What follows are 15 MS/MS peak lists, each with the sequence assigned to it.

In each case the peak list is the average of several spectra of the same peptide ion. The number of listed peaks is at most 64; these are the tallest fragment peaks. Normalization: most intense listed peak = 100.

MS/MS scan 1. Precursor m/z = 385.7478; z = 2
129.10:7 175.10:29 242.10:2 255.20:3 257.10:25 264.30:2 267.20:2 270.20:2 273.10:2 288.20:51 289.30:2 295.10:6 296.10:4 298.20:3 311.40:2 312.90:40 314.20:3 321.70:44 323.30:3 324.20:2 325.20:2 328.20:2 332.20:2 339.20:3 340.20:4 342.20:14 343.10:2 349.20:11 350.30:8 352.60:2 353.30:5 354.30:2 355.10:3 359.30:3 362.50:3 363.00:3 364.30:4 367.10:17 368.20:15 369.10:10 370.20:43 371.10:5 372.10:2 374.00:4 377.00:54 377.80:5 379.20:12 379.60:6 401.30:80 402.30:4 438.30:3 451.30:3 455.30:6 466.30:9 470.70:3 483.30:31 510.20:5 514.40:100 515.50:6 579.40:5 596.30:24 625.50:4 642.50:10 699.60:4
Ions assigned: 129.10 = b2 | 175.10 = y1 | 257.10 = b3 | 270.20 = y2-H2O | 288.20 = y2 | 321.70 = y5^2 | 342.20 = a4 | 370.20 = b4 | 371.10 = b4 13C | 377.00 = p-H2O^2 | 401.30 = y3 | 402.30 = y3 13C | 455.30 = a5 | 466.30 = b5-NH3 | 483.30 = b5 | 514.40 = y4 | 515.50 = y4 13C | 579.40 = b6-NH3 | 596.30 = b6 | 642.50 = y5
Sequence: AGQLILR (0.99)

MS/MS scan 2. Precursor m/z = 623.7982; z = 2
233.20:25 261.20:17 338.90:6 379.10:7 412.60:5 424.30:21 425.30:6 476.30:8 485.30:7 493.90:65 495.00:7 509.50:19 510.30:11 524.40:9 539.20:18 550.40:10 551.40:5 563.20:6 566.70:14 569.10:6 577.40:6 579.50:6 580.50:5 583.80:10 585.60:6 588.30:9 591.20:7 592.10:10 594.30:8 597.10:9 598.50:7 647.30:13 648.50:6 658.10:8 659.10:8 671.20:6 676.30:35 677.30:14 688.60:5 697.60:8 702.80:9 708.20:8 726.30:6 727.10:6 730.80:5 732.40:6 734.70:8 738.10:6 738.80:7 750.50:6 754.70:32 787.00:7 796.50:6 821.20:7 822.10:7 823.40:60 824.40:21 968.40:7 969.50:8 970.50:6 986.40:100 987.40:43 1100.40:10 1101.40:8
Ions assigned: 233.20 = a2 | 261.20 = y2 or b2 | 338.90 = y5^2 | 424.30 = y3 or b3 | 493.90 = y7^2 or b7^2 | 539.20 = y4 | 550.40 = y8^2 | 676.30 = y5 | 677.30 = y5 13C | 708.20 = b5 | 823.40 = y6 | 824.40 = y6 13C | 986.40 = y7 | 987.40 = y7 13C | 1100.40 = b8 | 1101.40 = b8 13C
Sequence: FIYFHDYNK (0.99)

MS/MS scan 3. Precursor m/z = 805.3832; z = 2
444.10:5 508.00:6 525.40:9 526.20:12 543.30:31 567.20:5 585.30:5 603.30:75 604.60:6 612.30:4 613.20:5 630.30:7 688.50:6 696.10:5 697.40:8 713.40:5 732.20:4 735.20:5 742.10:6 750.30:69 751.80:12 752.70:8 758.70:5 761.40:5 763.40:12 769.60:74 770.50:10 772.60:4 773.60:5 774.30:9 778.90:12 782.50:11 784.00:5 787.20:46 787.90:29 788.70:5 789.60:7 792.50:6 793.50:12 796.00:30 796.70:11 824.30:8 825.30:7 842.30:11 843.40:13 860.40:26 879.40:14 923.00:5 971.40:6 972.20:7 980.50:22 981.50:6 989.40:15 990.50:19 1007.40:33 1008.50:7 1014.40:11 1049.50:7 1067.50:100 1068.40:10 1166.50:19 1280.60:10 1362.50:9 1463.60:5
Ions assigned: 444.10 = b4 | 525.40 = y9-H2O^2 or b5-H2O | 526.20 = b5-NH3 | 543.30 = b5 | 585.30 = y5-H2O | 603.30 = y5 | 612.30 = b6-H2O | 613.20 = b6-NH3 | 630.30 = b6 | 697.40 = y12^2 | 713.40 = b7-H2O | 750.30 = y6 | 796.00 = p-H2O^2 | 842.30 = b8-H2O | 843.40 = b8-NH3 | 860.40 = b8 | 879.40 = y7 | 980.50 = y8 | 981.50 = y8 13C | 989.40 = b9-H2O | 990.50 = b9-NH3 | 1007.40 = b9 | 1008.50 = b9 13C | 1049.50 = y9-H2O | 1067.50 = y9 | 1068.40 = y9 13C | 1166.50 = y10 | 1280.60 = y11 | 1362.50 = b12 | 1463.60 = b13
Sequence: DTLNVSTEFPEETK (0.99)

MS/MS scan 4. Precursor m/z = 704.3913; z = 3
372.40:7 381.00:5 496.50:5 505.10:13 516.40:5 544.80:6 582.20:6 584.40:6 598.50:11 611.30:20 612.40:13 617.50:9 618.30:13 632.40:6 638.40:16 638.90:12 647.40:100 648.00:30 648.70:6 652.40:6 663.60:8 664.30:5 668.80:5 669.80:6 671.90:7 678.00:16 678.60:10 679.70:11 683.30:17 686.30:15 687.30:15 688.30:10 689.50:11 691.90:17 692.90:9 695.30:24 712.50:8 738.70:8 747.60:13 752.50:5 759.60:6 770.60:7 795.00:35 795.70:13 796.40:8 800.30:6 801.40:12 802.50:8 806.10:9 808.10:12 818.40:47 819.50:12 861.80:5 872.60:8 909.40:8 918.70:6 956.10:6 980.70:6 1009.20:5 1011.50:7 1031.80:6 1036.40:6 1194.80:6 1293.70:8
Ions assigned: 505.10 = y4 | 516.40 = y9^2 | 611.30 = b6 | 618.30 = y5 | 638.40 = b13-H2O^2 | 647.40 = b13^2 | 687.30 = y6-H2O | 712.50 = b7 | 747.60 = b15^2 | 795.00 = b16-H2O^2 | 800.30 = y7-H2O | 801.40 = y7-NH3 | 802.50 = y7-NH3 13C | 818.40 = y7 | 819.50 = y7 13C | 1194.80 = b12 | 1293.70 = b13
Sequence: IAALELTPTVANVISLDENK (0.90)

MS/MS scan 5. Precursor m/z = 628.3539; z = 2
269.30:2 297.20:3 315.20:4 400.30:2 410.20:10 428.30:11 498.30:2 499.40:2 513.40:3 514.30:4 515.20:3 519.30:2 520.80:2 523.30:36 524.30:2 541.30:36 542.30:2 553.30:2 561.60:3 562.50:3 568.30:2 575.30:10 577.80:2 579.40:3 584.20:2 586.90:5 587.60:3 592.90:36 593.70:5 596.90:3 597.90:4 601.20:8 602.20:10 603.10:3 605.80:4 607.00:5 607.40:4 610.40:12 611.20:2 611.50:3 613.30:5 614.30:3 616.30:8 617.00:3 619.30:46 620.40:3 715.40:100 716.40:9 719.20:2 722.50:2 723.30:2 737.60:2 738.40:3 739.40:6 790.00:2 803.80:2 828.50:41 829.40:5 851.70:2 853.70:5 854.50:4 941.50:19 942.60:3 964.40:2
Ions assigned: 297.20 = b4-H2O | 400.30 = a5 | 410.20 = b5-H2O | 428.30 = b5 | 513.40 = a6 | 519.30 = y5 | 523.30 = b6-H2O | 524.30 = b6-H2O 13C | 541.30 = b6 | 542.30 = b6 13C | 610.40 = a7 | 619.30 = p-H2O^2 | 715.40 = y7 | 716.40 = y7 13C | 828.50 = y8 | 829.40 = y8 13C | 941.50 = y9 | 942.60 = y9 13C
Sequence: GGTVLLPVDAASR (0.90)

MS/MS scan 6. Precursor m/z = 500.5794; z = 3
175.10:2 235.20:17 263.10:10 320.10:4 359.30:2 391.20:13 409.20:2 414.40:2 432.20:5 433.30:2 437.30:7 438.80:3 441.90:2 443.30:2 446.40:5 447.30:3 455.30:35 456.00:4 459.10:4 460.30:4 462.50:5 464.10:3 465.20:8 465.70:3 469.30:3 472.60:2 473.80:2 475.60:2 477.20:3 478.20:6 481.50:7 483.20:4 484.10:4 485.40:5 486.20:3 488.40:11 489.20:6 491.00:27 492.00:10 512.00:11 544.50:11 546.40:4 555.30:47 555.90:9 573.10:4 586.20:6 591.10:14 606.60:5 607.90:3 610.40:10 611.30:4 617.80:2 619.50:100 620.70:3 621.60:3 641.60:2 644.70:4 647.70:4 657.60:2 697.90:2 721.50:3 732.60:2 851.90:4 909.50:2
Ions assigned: 175.10 = y1 | 235.20 = a2 | 263.10 = b2 | 320.10 = b3 | 391.20 = y3 or b4 | 455.30 = y9^2 | 478.20 = b5 | 512.00 = y10^2 | 555.30 = y11^2 or b12^2 | 591.10 = y12^2 | 610.40 = y13-H2O^2 | 619.50 = y13^2 | 909.50 = y9
Sequence: DFGASIPGHGGLTDR (0.99)

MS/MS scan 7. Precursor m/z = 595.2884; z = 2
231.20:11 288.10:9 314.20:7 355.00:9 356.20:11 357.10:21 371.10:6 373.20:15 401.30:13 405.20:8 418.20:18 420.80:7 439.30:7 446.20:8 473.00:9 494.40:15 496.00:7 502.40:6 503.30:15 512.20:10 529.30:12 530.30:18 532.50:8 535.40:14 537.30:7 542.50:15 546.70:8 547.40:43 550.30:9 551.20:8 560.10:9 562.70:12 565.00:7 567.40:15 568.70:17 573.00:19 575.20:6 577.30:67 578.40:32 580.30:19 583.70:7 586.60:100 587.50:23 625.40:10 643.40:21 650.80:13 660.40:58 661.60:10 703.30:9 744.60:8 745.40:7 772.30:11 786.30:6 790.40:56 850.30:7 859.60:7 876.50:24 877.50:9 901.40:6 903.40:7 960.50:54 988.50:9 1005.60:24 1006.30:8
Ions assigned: 314.20 = b3 | 373.20 = a4 | 401.30 = b4 | 418.20 = y3 | 502.40 = a5 | 503.30 = y8^2 | 529.30 = y4-H2O | 530.30 = b5 | 547.40 = y4 | 560.10 = y9^2 | 586.60 = p-H2O^2 | 625.40 = b6-H2O | 643.40 = b6 | 660.40 = y5 | 661.60 = y5 13C | 859.60 = y7-NH3 | 876.50 = y7 | 877.50 = y7 13C | 901.40 = b8 | 988.50 = y8-NH3 | 1005.60 = y8
Sequence: ALESEIEENR (0.99)

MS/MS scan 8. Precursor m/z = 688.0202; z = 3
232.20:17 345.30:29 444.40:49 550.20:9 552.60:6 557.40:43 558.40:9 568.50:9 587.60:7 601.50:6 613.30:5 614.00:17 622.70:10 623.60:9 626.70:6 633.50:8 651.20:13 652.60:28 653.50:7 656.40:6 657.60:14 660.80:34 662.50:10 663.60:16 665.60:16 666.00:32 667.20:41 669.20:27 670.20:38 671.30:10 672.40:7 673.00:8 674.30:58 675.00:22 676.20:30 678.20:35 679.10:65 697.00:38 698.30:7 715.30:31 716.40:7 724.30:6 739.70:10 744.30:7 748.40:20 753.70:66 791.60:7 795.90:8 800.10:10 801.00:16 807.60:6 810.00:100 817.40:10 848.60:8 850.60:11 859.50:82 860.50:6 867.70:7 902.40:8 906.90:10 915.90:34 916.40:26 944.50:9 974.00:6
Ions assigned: 232.20 = y2 | 345.30 = y3 | 444.40 = y4 | 550.20 = b12^2 or b7-H2O | 557.40 = y5 | 558.40 = y5 13C | 665.60 = y12-H2O^2 | 670.20 = y6 | 671.30 = y6 13C | 674.30 = y12^2 | 697.00 = b14^2 | 715.30 = b8 | 716.40 = b8 13C | 753.70 = b15^2 | 801.00 = b16-H2O^2 | 810.00 = b16^2 | 817.40 = y7 | 850.60 = b17-H2O^2 | 859.50 = b17^2 | 915.90 = b18^2 | 944.50 = b19^2
Sequence: AAGPASIM[+15.9949]PNDGFM[+15.9949]ILVIGR (0.90)

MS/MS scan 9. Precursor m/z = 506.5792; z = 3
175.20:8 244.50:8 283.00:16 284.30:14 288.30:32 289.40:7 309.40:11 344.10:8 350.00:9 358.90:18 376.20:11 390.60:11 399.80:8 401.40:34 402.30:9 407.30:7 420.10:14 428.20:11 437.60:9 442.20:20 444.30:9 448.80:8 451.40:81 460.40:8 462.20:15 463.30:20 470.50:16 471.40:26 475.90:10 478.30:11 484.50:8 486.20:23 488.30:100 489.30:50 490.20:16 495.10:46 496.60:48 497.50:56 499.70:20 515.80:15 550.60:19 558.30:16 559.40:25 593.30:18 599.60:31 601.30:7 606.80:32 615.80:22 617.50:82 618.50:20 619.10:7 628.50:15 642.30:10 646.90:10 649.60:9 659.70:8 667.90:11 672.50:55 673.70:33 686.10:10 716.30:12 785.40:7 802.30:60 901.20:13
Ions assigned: 175.20 = y1 | 288.30 = y2 | 309.40 = y5^2 | 358.90 = y6^2 | 401.40 = y3 | 402.30 = y3 13C | 451.40 = b8^2 | 471.40 = y4-NH3 | 488.30 = y4 | 515.80 = b9^2 | 558.30 = b5 | 559.40 = b10^2 | 615.80 = b11^2 | 617.50 = y5 | 618.50 = y5 13C | 672.50 = b12^2 | 802.30 = b7
Sequence: HSDFADEVESLLR (0.99)

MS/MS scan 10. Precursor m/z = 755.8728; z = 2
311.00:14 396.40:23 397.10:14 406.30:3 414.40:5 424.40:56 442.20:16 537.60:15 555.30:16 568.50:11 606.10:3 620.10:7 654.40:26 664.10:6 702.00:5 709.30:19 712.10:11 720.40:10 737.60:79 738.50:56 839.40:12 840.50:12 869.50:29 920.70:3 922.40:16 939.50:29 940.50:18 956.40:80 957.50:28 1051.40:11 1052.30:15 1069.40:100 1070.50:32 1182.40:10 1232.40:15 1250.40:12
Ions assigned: 311.00 = b4-H2O | 406.30 = y3-H2O | 414.40 = a5 | 424.40 = y3 | 442.20 = b5 | 555.30 = b6 | 654.40 = y5 | 839.40 = b9-H2O | 840.50 = b9-NH3 | 869.50 = y7 | 939.50 = y8-NH3 | 956.40 = y8 | 957.50 = y8 13C | 1051.40 = y9-H2O | 1069.40 = y9 | 1070.50 = y9 13C | 1182.40 = y10 | 1250.40 = b12
Sequence: EGAAILSNTTEYNK (0.99)

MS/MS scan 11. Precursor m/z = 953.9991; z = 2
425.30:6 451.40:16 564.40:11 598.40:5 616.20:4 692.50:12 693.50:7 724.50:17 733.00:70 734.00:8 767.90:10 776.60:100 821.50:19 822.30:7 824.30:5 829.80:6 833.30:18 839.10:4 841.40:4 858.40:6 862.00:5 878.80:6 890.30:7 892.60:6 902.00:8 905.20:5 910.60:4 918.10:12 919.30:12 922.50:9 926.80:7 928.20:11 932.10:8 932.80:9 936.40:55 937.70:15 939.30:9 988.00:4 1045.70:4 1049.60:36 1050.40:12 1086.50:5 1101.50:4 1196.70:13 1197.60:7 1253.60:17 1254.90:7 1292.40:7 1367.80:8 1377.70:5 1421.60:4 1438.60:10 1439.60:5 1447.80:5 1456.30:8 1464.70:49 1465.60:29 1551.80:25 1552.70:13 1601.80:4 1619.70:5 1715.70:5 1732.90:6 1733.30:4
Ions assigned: 425.30 = b4-H2O | 451.40 = y3 | 564.40 = y4 | 692.50 = y5 | 733.00 = y12^2 | 776.60 = y13^2 | 821.50 = y6 | 833.30 = y14^2 | 841.40 = b8-NH3 | 858.40 = b8 | 936.40 = y7 | 1049.60 = y8 | 1050.40 = y8 13C | 1086.50 = b10 | 1196.70 = y9 | 1253.60 = y10 | 1367.80 = y11 | 1447.80 = y12-NH3 | 1464.70 = y12 | 1465.60 = y12 13C | 1551.80 = y13 | 1552.70 = y13 13C | 1601.80 = b14-H2O | 1619.70 = b14 | 1732.90 = b15
Sequence: ELISPNGFLDEQLYIR (0.99)

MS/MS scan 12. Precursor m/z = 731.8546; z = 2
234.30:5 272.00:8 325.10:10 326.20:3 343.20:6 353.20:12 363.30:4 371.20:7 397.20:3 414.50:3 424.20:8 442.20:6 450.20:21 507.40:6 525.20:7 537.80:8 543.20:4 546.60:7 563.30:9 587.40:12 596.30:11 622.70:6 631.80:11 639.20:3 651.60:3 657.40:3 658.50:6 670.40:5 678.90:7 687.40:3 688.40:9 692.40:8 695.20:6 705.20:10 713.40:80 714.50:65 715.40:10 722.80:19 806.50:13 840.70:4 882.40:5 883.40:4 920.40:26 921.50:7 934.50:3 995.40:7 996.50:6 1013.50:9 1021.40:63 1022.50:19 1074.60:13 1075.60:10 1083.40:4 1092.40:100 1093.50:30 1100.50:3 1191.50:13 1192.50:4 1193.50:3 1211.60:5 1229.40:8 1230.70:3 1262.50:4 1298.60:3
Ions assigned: 272.00 = b3 | 343.20 = a4 | 353.20 = b4-H2O | 363.30 = y3 | 371.20 = b4 | 424.20 = b5-H2O | 442.20 = b5 | 450.20 = y4 | 525.20 = b6-H2O | 543.20 = b6 | 563.30 = y5 | 587.40 = y11-H2O^2 | 596.30 = y11^2 | 631.80 = y12^2 | 639.20 = b7-H2O | 657.40 = b7 | 692.40 = y6 | 722.80 = p-H2O^2 | 806.50 = y7 | 882.40 = b9-H2O | 920.40 = y8 | 921.50 = y8 13C | 995.40 = b10-H2O | 1013.50 = b10 | 1021.40 = y9 | 1022.50 = y9 13C | 1074.60 = y10-H2O | 1075.60 = y10-H2O 13C | 1083.40 = b11-NH3 | 1092.40 = y10 | 1093.50 = y10 13C | 1100.50 = b11 | 1191.50 = y11 | 1192.50 = y11 13C | 1211.60 = b12-H2O | 1229.40 = b12 | 1262.50 = y12 | 1298.60 = b13-H2O
Sequence: EAAVATNNELSESK (0.99)

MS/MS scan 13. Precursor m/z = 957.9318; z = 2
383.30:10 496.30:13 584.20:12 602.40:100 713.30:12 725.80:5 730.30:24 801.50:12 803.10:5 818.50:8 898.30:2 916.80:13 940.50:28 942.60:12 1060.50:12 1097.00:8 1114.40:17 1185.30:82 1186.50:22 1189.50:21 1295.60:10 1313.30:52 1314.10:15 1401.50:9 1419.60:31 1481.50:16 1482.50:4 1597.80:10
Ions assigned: 383.30 = b4 | 496.30 = b5 | 584.20 = y6-H2O | 602.40 = y6 | 713.30 = y7-NH3 | 730.30 = y7 | 801.50 = y8 | 898.30 = y9-H2O | 942.60 = b9 | 1060.50 = y11 | 1114.40 = b11 | 1185.30 = b12 | 1186.50 = b12 13C | 1189.50 = y12 | 1295.60 = b13-H2O | 1313.30 = b13 | 1401.50 = y14-H2O | 1419.60 = y14 | 1481.50 = b15 | 1482.50 = b15 13C
Sequence: E[-18.0106]EAAITEESGDAQPADTAK (0.99)

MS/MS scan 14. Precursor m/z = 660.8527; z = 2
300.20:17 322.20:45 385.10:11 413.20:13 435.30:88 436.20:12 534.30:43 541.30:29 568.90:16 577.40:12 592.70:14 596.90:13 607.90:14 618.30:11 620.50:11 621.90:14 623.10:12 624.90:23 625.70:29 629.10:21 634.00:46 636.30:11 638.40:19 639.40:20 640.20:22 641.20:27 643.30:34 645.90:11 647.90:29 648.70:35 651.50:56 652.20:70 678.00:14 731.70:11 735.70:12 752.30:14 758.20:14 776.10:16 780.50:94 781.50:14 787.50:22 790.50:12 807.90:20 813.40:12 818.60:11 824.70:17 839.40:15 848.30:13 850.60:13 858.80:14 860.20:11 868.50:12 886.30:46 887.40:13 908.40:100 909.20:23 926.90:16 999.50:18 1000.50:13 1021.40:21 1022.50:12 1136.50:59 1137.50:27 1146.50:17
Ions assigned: 300.20 = b3 | 322.20 = y2 | 413.20 = b4 | 435.30 = y3 | 436.20 = y3 13C | 534.30 = y4 | 541.30 = b5 | 568.90 = y9^2 | 652.20 = p-H2O^2 | 780.50 = y6 | 781.50 = y6 13C | 787.50 = b7 | 868.50 = b8-H2O | 886.30 = b8 | 887.40 = b8 13C | 908.40 = y7 | 999.50 = b9 | 1000.50 = b9 13C | 1021.40 = y8 | 1022.50 = y8 13C | 1136.50 = y9 | 1137.50 = y9 13C | 1146.50 = b10
Sequence: IADLQDMVLFR (0.99)

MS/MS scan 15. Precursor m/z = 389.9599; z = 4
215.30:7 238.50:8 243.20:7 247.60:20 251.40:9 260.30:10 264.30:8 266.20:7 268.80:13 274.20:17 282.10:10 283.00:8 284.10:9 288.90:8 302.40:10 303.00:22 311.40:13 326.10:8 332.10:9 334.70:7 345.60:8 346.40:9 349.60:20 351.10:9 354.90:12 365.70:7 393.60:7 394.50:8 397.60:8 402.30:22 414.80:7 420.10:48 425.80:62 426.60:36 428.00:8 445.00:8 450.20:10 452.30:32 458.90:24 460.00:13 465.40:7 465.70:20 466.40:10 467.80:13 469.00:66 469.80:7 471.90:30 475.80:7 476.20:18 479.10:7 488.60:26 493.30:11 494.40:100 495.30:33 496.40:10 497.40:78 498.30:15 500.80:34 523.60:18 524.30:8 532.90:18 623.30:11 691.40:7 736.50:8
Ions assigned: 266.20 = y2-H2O | 282.10 = b3 | 284.10 = y2 | 311.40 = b7^2 | 354.90 = b8^2 | 467.80 = b10^2 | 469.00 = y8^2 | 476.20 = b5-NH3 or y4-H2O | 493.30 = b5 | 494.40 = y4 | 495.30 = y4 13C | 497.40 = y9^2 | 500.80 = y14^3 | 623.30 = y5 | 736.50 = y6
Sequence: GSHPNAGSLLEPLHK (0.99)

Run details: Sample organism: Schizosaccharomyces pombe. Fragmentation used: CID. The fragment scans are low resolution (about ±0.5 m/z).